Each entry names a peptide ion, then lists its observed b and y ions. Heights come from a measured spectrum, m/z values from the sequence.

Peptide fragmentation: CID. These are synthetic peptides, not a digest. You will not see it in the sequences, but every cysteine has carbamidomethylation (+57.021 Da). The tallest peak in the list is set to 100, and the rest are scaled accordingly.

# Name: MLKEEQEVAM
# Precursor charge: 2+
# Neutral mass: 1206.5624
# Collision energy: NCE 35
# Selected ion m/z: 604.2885
987.482 | 100 = b8; 529.763 | 87 = b9^2; 494.244 | 37 = b8^2; 221.095 | 35 = y2; 1058.519 | 30 = b9
631.312 | 26 = b5; 577.265 | 18 = y5; 759.371 | 18 = b6; 888.413 | 16 = b7; 963.445 | 14 = y8
449.206 | 12 = y4; 245.132 | 7 = b2; 835.350 | 6 = y7; 444.710 | 6 = b7^2; 373.227 | 6 = b3
320.164 | 5 = y3; 538.768 | 4 = y9^2; 502.269 | 4 = b4; 706.308 | 2 = y6; 316.160 | 2 = b5^2
1076.529 | 1 = y9; 380.189 | 1 = b6^2; 482.226 | 1 = y8^2
END

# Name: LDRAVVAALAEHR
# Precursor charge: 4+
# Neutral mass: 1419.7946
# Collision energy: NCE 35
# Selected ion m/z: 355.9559
384.212 | 100 = y7^2; 436.577 | 53 = y12^3; 433.746 | 50 = y8^2; 289.500 | 28 = y8^3; 555.319 | 21 = b11^2
555.325 | 21 = b5; 256.477 | 13 = y7^3; 256.632 | 13 = y4^2; 348.693 | 11 = y6^2; 278.166 | 10 = b5^2
512.258 | 10 = y4; 398.235 | 10 = y11^3; 398.737 | 10 = b8^2; 327.700 | 9 = b6^2; 441.220 | 5 = y3
456.257 | 4 = b4; 312.178 | 3 = y2; 654.363 | 3 = y12^2; 654.393 | 3 = b6; 171.424 | 3 = y4^3
625.342 | 3 = y5; 229.118 | 2 = b2; 483.280 | 2 = y9^2; 322.522 | 1 = y9^3; 175.119 | 1 = y1
696.379 | 1 = y6; 363.219 | 1 = b7^2; 455.279 | 1 = b9^2; 156.593 | 1 = y2^2; 796.468 | 1 = b8
232.798 | 1 = y6^3; 490.798 | 1 = b10^2; 725.430 | 1 = b7; 193.113 | 1 = b3^2; 221.114 | 1 = y3^2
518.799 | 1 = y10^2; 416.235 | 1 = b12^3; 767.416 | 1 = y7; 209.119 | 1 = y5^3; 623.849 | 1 = b12^2
END

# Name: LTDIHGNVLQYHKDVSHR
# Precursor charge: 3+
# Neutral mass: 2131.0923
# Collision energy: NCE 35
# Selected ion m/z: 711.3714
776.903 | 100 = y13^2; 845.432 | 96 = y14^2; 959.488 | 29 = y16^2; 613.305 | 25 = y5; 979.498 | 24 = b17^2
498.278 | 21 = y4; 585.294 | 18 = y9^2; 691.370 | 18 = y11^2; 817.918 | 17 = b14^2; 580.309 | 17 = b5
901.974 | 15 = y15^2; 748.392 | 14 = y12^2; 696.357 | 13 = b12^2; 741.400 | 12 = y6; 760.404 | 12 = b13^2
330.166 | 12 = b3; 312.178 | 10 = y2; 641.836 | 9 = y10^2; 637.330 | 9 = b6; 443.250 | 8 = b4
751.373 | 8 = b7; 878.459 | 8 = y7; 521.265 | 7 = y8^2; 850.442 | 7 = b8; 1254.648 | 6 = b11
482.267 | 5 = b9^2; 1091.584 | 5 = b10; 963.526 | 5 = b9; 1041.522 | 5 = y8; 439.733 | 4 = y7^2
867.452 | 4 = b15^2; 399.210 | 4 = y3; 546.296 | 4 = b10^2; 1169.581 | 2 = y9; 371.204 | 2 = y6^2
319.169 | 1 = b6^2; 215.139 | 1 = b2; 1282.665 | 1 = y10; 376.190 | 1 = b7^2; 1519.802 | 1 = b13
1391.707 | 1 = b12; 1381.734 | 1 = y11; 1495.776 | 1 = y12; 200.109 | 1 = y3^2; 1634.828 | 1 = b14
END

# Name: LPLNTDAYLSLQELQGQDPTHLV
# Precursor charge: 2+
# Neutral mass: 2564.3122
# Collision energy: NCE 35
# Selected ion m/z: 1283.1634
1564.797 | 100 = y14; 1677.881 | 53 = y15; 866.437 | 50 = y8; 1236.622 | 35 = y11; 1107.579 | 34 = y10
1477.765 | 32 = y13; 566.330 | 31 = y5; 1840.944 | 30 = y16; 1364.680 | 27 = y12; 1911.981 | 23 = y17
1699.890 | 22 = b15; 888.446 | 17 = b8; 1168.082 | 17 = b21^2; 681.357 | 15 = y6; 1458.747 | 15 = b13
1884.970 | 14 = b17; 1001.530 | 14 = b9; 654.346 | 13 = b6; 1571.832 | 12 = b14; 1329.705 | 11 = b12
1201.646 | 10 = b11; 994.495 | 10 = y9; 1088.562 | 6 = b10; 1226.621 | 6 = y22^2; 956.494 | 4 = y17^2
1756.912 | 3 = b16; 725.383 | 3 = b7; 809.415 | 3 = y7; 539.319 | 2 = b5; 438.271 | 2 = b4
618.815 | 1 = y11^2; 368.229 | 1 = y3; 469.277 | 1 = y4; 739.386 | 1 = y13^2; 1178.095 | 1 = y21^2
920.976 | 1 = y16^2; 1064.531 | 1 = y19^2; 1014.008 | 1 = y18^2; 839.444 | 1 = y15^2
END

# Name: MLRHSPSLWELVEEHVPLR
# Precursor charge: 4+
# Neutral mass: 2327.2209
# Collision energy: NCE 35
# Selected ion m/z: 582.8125
703.875 | 100 = y11^2; 568.642 | 92 = y14^3; 526.941 | 62 = b13^3; 554.790 | 56 = b9^2; 546.314 | 47 = y9^2
385.256 | 44 = y3; 619.311 | 40 = b10^2; 718.710 | 39 = b18^3; 610.835 | 37 = y10^2; 695.373 | 37 = y17^3
675.853 | 30 = b11^2; 615.642 | 29 = b15^3; 469.586 | 29 = y11^3; 789.909 | 28 = b13^2; 489.772 | 28 = y8^2
760.417 | 26 = y12^2; 538.292 | 26 = b4; 484.324 | 24 = y4; 625.324 | 23 = b5; 461.750 | 21 = b8^2
648.665 | 20 = b16^3; 621.383 | 20 = y5; 852.459 | 20 = y14^2; 922.493 | 19 = b8; 922.959 | 19 = b15^2
440.238 | 18 = y7^2; 725.387 | 16 = b12^2; 854.430 | 16 = b14^2; 405.208 | 15 = b7^2; 750.426 | 15 = y6
722.377 | 15 = b6; 733.067 | 14 = y18^3; 809.409 | 13 = b7; 536.291 | 12 = y13^3; 643.339 | 12 = y16^3
879.468 | 11 = y7; 507.280 | 11 = y12^3; 803.933 | 11 = y13^2; 311.195 | 10 = y5^2; 375.716 | 9 = y6^2
313.166 | 8 = b5^2; 413.210 | 8 = b10^3; 681.016 | 7 = b17^3; 401.233 | 7 = b3; 288.203 | 6 = y2
361.692 | 5 = b6^2; 978.537 | 5 = y8; 370.196 | 4 = b9^3; 245.132 | 4 = b2; 407.559 | 4 = y10^3
175.119 | 4 = y1; 270.474 | 3 = b7^3; 201.120 | 3 = b3^2; 241.464 | 3 = b6^3; 308.169 | 3 = b8^3
964.505 | 2 = y16^2; 364.545 | 2 = y9^3; 209.113 | 2 = b5^3; 972.493 | 2 = b16^2; 1091.621 | 2 = y9
250.813 | 2 = y6^3; 1077.562 | 1 = b18^2; 1108.572 | 1 = b9; 180.102 | 1 = b4^3; 193.132 | 1 = y3^2
1042.555 | 1 = y17^2; 1350.699 | 1 = b11; 1220.663 | 1 = y10; 1707.852 | 1 = b14
END

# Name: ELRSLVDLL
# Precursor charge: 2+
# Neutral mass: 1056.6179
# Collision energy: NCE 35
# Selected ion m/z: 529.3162
463.769 | 100 = b8^2; 813.446 | 23 = b7; 698.420 | 21 = b6; 926.531 | 16 = b8; 360.213 | 8 = y3
245.186 | 7 = y2; 407.227 | 5 = b7^2; 399.235 | 5 = b3; 599.351 | 5 = b5; 459.281 | 3 = y4
243.134 | 3 = b2; 815.499 | 2 = y7; 659.397 | 2 = y6; 408.253 | 1 = y7^2; 300.179 | 1 = b5^2
486.267 | 1 = b4; 928.583 | 1 = y8; 572.365 | 1 = y5; 349.713 | 1 = b6^2
END

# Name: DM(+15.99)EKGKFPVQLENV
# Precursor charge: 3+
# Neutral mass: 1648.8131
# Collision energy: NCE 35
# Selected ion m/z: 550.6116
767.900 | 100 = y13^2; 709.853 | 16 = b12^2; 645.332 | 4 = b11^2; 524.760 | 2 = b9^2; 232.129 | 2 = y2
588.790 | 1 = b10^2; 474.256 | 1 = y4; 701.383 | 1 = y6; 602.314 | 1 = y5; 694.383 | 1 = y12^2
426.700 | 1 = b7^2; 361.172 | 1 = y3; 475.226 | 1 = b8^2; 520.207 | 1 = b4; 852.392 | 1 = b7
353.165 | 1 = b6^2; 263.070 | 1 = b2; 798.436 | 1 = y7; 705.324 | 1 = b6; 392.112 | 1 = b3
537.303 | 1 = y9^2; 945.504 | 1 = y8; 577.229 | 1 = b5; 565.814 | 1 = y10^2; 260.607 | 1 = b4^2
289.118 | 1 = b5^2; 949.445 | 1 = b8; 1048.513 | 1 = b9; 1130.620 | 1 = y10; 1176.572 | 1 = b10
END

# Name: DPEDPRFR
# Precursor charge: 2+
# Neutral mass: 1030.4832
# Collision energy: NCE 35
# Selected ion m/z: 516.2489
458.735 | 100 = y7^2; 288.174 | 17 = y4^2; 575.341 | 14 = y4; 457.157 | 9 = b4; 345.688 | 2 = y5^2
342.130 | 2 = b3; 410.209 | 1 = y6^2; 690.368 | 1 = y5; 322.187 | 1 = y2; 213.087 | 1 = b2
175.119 | 1 = y1; 857.379 | 1 = b7; 478.288 | 1 = y3; 429.193 | 1 = b7^2; 819.411 | 1 = y6
710.310 | 1 = b6; 554.209 | 1 = b5
END

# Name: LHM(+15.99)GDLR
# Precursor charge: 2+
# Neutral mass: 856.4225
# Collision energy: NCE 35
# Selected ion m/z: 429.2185
288.203 | 100 = y2; 570.234 | 74 = b5; 607.287 | 40 = y5; 251.150 | 37 = b2; 372.677 | 28 = y6^2
398.186 | 7 = b3; 460.251 | 7 = y4; 175.119 | 4 = y1; 683.318 | 2 = b6; 744.346 | 2 = y6
403.230 | 1 = y3; 342.163 | 1 = b6^2; 455.207 | 1 = b4; 304.147 | 1 = y5^2; 228.107 | 1 = b4^2
END

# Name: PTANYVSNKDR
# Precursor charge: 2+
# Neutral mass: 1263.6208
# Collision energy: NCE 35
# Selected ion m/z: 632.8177
718.384 | 100 = y6; 619.316 | 98 = y5; 533.767 | 95 = y9^2; 584.291 | 59 = y10^2; 881.448 | 46 = y7
1090.516 | 43 = b10; 995.490 | 42 = y8; 1066.528 | 36 = y9; 547.251 | 27 = b5; 384.188 | 22 = b4
532.284 | 16 = y4; 418.241 | 13 = y3; 646.320 | 11 = b6; 290.146 | 10 = y2; 498.249 | 9 = y8^2
441.227 | 9 = y7^2; 199.108 | 7 = b2; 1167.575 | 6 = y10; 975.489 | 6 = b9; 270.145 | 5 = b3
733.352 | 2 = b7; 847.394 | 2 = b8; 545.762 | 1 = b10^2; 488.248 | 1 = b9^2; 310.162 | 1 = y5^2
END

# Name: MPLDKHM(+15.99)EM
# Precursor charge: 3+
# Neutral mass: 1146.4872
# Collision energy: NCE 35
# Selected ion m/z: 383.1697
508.731 | 100 = y8^2; 361.686 | 7 = b6^2; 457.212 | 5 = b4; 460.204 | 5 = y7^2; 499.725 | 4 = b8^2
346.149 | 3 = y5^2; 150.058 | 1 = y1; 426.136 | 1 = y3; 229.101 | 1 = b2; 806.317 | 1 = y6
342.185 | 1 = b3; 563.195 | 1 = y4; 435.204 | 1 = b7^2; 279.101 | 1 = y2; 585.307 | 1 = b5
282.101 | 1 = y4^2; 691.290 | 1 = y5; 919.401 | 1 = y7; 293.157 | 1 = b5^2; 722.365 | 1 = b6
END

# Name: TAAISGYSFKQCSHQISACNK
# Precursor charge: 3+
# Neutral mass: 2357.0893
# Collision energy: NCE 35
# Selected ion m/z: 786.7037
957.933 | 100 = y16^2; 847.891 | 38 = y14^2; 929.422 | 32 = y15^2; 769.856 | 24 = b14^2; 579.255 | 22 = y5
692.340 | 20 = y6; 1049.478 | 16 = b19^2; 804.375 | 15 = y13^2; 244.129 | 14 = b3; 820.398 | 11 = y7
730.840 | 11 = y12^2; 890.428 | 10 = b16^2; 833.886 | 10 = b15^2; 657.811 | 8 = b12^2; 751.362 | 6 = b8
357.213 | 6 = b4; 666.793 | 5 = y11^2; 492.223 | 5 = y4; 969.462 | 5 = b18^2; 479.232 | 4 = y8^2
602.763 | 4 = y10^2; 701.327 | 4 = b13^2; 1204.520 | 4 = y10; 664.330 | 3 = b7; 444.245 | 3 = b5
421.186 | 3 = y3; 1044.489 | 3 = y9; 1154.584 | 3 = b11; 898.430 | 2 = b9; 1401.647 | 2 = b13
933.944 | 2 = b17^2; 1332.578 | 2 = y11; 261.156 | 2 = y2; 522.748 | 2 = y9^2; 1026.526 | 2 = b10
577.796 | 2 = b11^2; 1314.615 | 2 = b12; 501.267 | 1 = b6; 1538.706 | 1 = b14; 346.673 | 1 = y6^2
1460.673 | 1 = y12; 290.131 | 1 = y5^2; 1607.742 | 1 = y13
END